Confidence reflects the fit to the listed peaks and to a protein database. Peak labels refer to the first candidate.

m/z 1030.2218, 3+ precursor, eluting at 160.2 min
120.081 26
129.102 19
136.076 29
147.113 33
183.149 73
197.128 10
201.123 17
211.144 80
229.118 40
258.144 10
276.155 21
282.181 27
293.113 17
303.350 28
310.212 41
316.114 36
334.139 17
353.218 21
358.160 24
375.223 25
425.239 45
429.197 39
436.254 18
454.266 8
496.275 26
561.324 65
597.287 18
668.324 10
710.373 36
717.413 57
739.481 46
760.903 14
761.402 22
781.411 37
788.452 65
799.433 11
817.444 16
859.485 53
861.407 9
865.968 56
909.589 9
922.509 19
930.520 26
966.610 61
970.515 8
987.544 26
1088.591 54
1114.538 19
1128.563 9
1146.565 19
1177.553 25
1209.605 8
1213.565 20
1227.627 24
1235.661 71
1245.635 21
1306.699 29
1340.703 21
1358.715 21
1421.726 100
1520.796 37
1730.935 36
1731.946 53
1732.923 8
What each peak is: 120.08 imm. F | 129.10 y1-H2O | 136.08 imm. Y | 147.11 y1 | 183.15 LP-CO internal | 201.12 a2 | 211.14 LP internal | 229.12 b2 | 258.14 y2-H2O | 276.16 y2 | 282.18 PAL internal | 310.21 PIV internal | 316.11 DEA internal | 334.14 N[Deamidated]AF internal | 353.22 APAL internal | 358.16 b3 | 375.22 y3 | 425.24 PIVN[Deamidated] internal | 429.20 b4 | 454.27 PALAT internal | 496.28 PIVN[Deamidated]A internal | 561.32 y5 | 597.29 b6 | 710.37 b7 | 717.41 y7 | 760.90 y15^2 | 761.40 y15^2 iso1 | 781.41 b8 | 788.45 y8 | 817.44 y16^2 | 859.49 y9 | 865.97 y17^2 | 922.51 y18^2 | 970.52 y10-NH3 | 987.54 y10 | 1088.59 y11 | 1114.54 b11-H2O | 1227.63 b12-H2O | 1235.66 y12 | 1245.64 b12 | 1306.70 y13 | 1340.70 b13-H2O | 1358.72 b13 | 1421.73 y14 | 1520.80 y15 | 1730.94 y17 | 1731.95 y17 iso1
Best hit: IDEAPALATYSLLPIVN[Deamidated]AFTQAAGVSVVEK - almost certain, 99%
Modified residues: deamidation on N17
Monoisotopic mass: 3087.6380 Da
Precursor mass error: +1.8 ppm
Matched intensity: 83%

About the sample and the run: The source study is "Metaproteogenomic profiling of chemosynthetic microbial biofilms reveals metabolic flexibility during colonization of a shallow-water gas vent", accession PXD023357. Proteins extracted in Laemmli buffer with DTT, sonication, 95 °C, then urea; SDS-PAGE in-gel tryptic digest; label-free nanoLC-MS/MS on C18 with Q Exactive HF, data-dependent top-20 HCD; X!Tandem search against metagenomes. The sample: organism: microbial mat metagenome (Epsilon- and Gammaproteobacteria); material: filamentous microbial biofilm; setting: shallow-water marine gas vent, about 3 m depth; extract: total protein, Laemmli buffer and urea, in-gel trypsin digest; method: label-free nanoLC-MS/MS, C18, Q Exactive HF, data-dependent acquisition. Proteolysis was carried out with trypsin.